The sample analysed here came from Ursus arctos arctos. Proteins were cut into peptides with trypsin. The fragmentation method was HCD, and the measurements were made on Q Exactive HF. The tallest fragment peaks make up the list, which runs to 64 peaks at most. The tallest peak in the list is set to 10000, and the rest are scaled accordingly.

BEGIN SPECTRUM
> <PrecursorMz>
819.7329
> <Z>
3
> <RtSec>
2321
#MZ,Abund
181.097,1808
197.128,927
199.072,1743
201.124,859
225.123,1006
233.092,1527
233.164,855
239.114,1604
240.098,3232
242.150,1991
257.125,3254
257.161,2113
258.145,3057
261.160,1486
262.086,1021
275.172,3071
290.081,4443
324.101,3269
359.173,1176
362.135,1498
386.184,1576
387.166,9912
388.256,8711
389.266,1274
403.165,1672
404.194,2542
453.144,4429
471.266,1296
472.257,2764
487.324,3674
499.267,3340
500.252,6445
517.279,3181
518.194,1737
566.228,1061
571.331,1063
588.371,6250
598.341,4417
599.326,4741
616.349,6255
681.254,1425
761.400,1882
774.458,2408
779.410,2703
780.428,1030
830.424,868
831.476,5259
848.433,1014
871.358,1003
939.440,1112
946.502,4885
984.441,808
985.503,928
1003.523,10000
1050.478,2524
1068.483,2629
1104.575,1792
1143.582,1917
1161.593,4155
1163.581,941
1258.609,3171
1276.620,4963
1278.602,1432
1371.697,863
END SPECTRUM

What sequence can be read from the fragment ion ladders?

With a charge of 3+, the precursor at m/z 819.7329 amounts to 2456.177 Da as a neutral molecule.

In the y series, reading runs from the C-terminus and begins at water plus a proton (19.018):
y2 275.172: +256.154 = perhaps K + Q (order unknown)
y3 388.256: +113.084 = L/I
y4 487.324: +99.068 = V
y5 588.371: +101.047 = T
y6 774.458: +186.087 = W
y7 831.476: +57.018 = G
y8 946.502: +115.026 = maybe D
y9 1003.523: +57.021 = G
y10 1104.575: +101.052 = T
y11 1161.593: +57.018 = G
y12 1276.620: +115.027 = D
From the final y ion to the full peptide (MH+): 1180.56 = residues not identified by this step

With a proton (1.007) as the starting point, the b ladder from the N-terminus reads:
b2 257.125: +256.118 = maybe Q + Q
b3 404.194: +147.069 = F
b4 517.279: +113.085 = L/I
b5 616.349: +99.070 = V
b6 779.410: +163.061 = Y
b7 939.440: +160.030 = C(+57.02)
b8 1068.483: +129.043 = E

Between the cleavages of b 1068.483 and y 1276.620, by the precursor mass: 113.09 = L/I

That gives <gap 256.118>FLVYC[+57.0215]ELDGTG<gap 115.026>GWTVL<gap 256.154>; these steps do not settle the rest. L is written for L/I.

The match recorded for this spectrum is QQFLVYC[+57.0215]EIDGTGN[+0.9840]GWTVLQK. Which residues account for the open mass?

The gap of 256.118 is QQ, calculated 256.117.
The gap of 115.026 is N[+0.9840], calculated 115.027.
The gap of 256.154 is QK, calculated 256.154.
The peptide's calculated mass is 2456.168 Da.

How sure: firm
Marked peaks:
ion	m/z
y9	1003.523
b3-NH3	387.166
y3	388.256
b4-NH3	500.252
b5	616.349
y5	588.371
y7	831.476
y12	1276.620
y8	946.502
b5-NH3	599.326
int C[+57.0215]E	290.081
int YC[+57.0215]E	453.144
b5-H2O	598.341
y11	1161.593
y4	487.324
b4-H2O	499.267
int YC[+57.0215]	324.101
b2	257.125
b2-NH3	240.098
b4	517.279
y12-H2O	1258.609
y2	275.172
y2-NH3	258.145
b6	779.410
b8	1068.483
b3	404.194
b8-H2O	1050.478
y6	774.458
y2-H2O	257.161
int LQ	242.150
y11-H2O	1143.582
b6-H2O	761.400
y10	1104.575
int C[+57.0215]EID	518.194
int C[+57.0215]EI	403.165
b2-H2O	239.114
b3-H2O	386.184
int FL	261.160
b7	939.440
int YC[+57.0215]EI	566.228
int C[+57.0215]E-CO	262.086
y9-H2O	985.503
y13-H2O	1371.697
int TV	201.124
int FL-CO	233.164